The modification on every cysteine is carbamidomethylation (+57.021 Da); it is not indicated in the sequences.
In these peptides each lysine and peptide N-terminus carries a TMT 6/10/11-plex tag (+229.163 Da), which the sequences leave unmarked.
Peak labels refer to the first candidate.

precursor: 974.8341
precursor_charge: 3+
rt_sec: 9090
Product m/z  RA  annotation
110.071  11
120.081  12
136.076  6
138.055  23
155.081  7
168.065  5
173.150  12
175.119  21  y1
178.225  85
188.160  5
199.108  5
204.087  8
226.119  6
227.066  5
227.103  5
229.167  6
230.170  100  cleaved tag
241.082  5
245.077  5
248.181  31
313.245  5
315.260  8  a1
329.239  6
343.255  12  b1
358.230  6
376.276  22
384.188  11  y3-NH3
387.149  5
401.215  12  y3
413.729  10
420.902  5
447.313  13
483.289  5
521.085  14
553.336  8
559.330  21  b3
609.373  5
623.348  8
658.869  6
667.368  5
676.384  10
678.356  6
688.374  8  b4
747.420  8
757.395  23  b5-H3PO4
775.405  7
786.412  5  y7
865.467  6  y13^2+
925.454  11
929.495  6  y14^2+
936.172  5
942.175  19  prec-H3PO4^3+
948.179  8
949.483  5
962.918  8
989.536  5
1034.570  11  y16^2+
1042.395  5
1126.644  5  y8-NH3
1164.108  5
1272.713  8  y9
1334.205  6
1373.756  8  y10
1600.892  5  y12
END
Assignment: LTDES[+79.9663]PIQENLTEKGNTLPER
How sure: 0.99
PTMs: phosphorylation on S5
Precursor error: +0.5 ppm
Matched intensity: 39%
Cleavages seen: 12 of 20
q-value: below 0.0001
Source protein: Telomere-associated protein RIF1 (Rif1, Q6PR54)
Location: 1453-1473
Protein's organism: Mus musculus

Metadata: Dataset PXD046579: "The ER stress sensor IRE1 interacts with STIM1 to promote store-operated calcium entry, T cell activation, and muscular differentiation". Species of origin: Mus musculus. Sample conditions: strain: mouse embryonic fibroblasts; material: cells; medium: 25 mM glucose medium; extract: Fe-NTA phosphopeptide enrichment; mixed genotypes: IRE1 knockout and IRE1 knockout with IRE1-HA re-expression. The protease here was trypsin. Tandem mass spectra were obtained on Orbitrap Fusion Lumos by means of HCD fragmentation.